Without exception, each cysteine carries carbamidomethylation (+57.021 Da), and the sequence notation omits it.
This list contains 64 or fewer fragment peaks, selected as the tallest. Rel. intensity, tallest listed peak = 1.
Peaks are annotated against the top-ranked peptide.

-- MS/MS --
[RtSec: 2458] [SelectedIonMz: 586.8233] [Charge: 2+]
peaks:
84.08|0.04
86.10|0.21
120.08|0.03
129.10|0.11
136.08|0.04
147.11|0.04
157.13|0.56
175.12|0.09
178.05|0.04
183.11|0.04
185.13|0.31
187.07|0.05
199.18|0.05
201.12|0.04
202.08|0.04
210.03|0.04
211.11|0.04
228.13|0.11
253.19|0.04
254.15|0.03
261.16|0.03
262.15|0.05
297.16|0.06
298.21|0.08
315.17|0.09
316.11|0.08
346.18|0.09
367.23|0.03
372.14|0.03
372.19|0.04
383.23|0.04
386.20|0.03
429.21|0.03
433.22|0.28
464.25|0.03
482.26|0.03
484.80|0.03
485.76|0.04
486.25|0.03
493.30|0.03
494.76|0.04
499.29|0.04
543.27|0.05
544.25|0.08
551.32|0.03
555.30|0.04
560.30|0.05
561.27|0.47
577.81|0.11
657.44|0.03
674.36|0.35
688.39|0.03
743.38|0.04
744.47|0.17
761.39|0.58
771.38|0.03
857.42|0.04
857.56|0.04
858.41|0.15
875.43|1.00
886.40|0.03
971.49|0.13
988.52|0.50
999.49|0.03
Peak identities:
y1 175.12
y3 346.18
y4 433.22
y5 561.27
y6 674.36
y7 761.39
y8 875.43
y9 988.52
y9^2+ 494.76
b2 185.13
b3 298.21
b5 499.29
y5-H2O 543.27
y5-NH3 544.25
y7-H2O 743.38
y7-H2O^2+ 372.19
y8-H2O 857.42
y8-NH3 858.41
y8-H2O^2+ 429.21
y9-NH3 971.49
y9-H2O^2+ 485.76
y9-NH3^2+ 486.25
b5-NH3 482.26
a2 157.13
prec-H2O^2+ 577.81
internal SL-H2O 183.11
internal SL 201.12
internal NS 202.08
internal LN 228.13
internal LNS-H2O 297.16
internal LNS 315.17
internal LQSG 386.20
immonium L/I 86.10
Possible sequences:
1) ALLNSLQSGNR 99%
PTMs: none
Monoisotopic mass: 1171.6309 Da
Precursor error: +0.9 ppm
Matched intensity: 81%
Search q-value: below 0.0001
Residues the ladder does not order: A1-L2, G9-N10
Probably co-isolated: ADEISQIIRK, 2+, precursor 586.84. Ions: y1 147.11, b2 187.07, b3 316.11, y5 657.44, y6 744.47, y7 857.56

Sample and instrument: Sample from Lathyrus oleraceus. Conditions of this sample: material: chloroplast membrane fraction; extract: sucrose gradient membrane fraction, in-gel tryptic digest. Protein cleavage by trypsin. Acquired on Orbitrap Eclipse.